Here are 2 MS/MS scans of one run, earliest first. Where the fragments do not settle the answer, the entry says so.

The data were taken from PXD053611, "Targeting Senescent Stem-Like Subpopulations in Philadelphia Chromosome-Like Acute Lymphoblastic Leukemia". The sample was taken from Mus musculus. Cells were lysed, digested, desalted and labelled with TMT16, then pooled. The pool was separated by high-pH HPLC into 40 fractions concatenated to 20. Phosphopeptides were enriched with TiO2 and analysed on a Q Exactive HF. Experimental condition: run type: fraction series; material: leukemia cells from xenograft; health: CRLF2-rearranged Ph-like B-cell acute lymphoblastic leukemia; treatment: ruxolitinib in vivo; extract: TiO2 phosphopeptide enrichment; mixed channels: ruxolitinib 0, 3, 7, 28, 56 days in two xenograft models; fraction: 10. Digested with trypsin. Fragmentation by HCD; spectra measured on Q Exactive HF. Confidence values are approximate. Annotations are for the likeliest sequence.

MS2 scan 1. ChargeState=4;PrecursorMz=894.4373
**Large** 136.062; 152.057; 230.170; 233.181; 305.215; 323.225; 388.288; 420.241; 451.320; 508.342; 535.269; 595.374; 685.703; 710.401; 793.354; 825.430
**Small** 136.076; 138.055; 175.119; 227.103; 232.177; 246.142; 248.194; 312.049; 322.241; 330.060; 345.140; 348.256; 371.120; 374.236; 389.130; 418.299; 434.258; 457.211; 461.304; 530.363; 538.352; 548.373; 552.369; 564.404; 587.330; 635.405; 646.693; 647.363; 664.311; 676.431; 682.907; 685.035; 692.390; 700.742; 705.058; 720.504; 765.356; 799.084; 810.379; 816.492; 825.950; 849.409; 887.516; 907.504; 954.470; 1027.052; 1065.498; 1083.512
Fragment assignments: none made
Call: unknown

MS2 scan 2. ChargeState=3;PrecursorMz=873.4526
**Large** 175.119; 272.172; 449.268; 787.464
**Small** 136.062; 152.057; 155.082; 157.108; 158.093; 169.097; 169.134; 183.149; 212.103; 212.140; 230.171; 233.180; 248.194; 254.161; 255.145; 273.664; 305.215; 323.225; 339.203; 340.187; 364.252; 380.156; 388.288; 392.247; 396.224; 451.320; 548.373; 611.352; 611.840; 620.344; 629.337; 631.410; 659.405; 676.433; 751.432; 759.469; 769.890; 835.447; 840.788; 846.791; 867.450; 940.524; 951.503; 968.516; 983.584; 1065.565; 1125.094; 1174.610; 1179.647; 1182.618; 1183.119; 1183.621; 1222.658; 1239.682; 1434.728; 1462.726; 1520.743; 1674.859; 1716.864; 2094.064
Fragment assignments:
- y1, 175.119
- y2, 272.172
- y5, 611.352
- y11, 1239.682
- y11++, 620.344
- b1, 392.247
- b2, 449.268
- b4, 659.405
- b5, 787.464
- b7, 983.584
- y1-H2O, 157.108
- y1-NH3, 158.093
- y2-H2O, 254.161
- y2-NH3, 255.145
- y8-NH3, 951.503
- y11-NH3, 1222.658
- b19-H3PO4++, 1125.094
- a1, 364.252
- a4, 631.410
- a5, 759.469
- parent-H3PO4+++, 840.788
- parent-H2O+++, 867.450
- int(GP), 155.082
- int(PLQ), 339.203
- int(PLE), 340.187
- int(GPLQ), 396.224
- tag ion, 305.215
Call: (+304.21)-SGPLQPVNS(+79.97)DSALNSRPLEPR [very high]
Theoretical neutral mass: 2617.3186 Da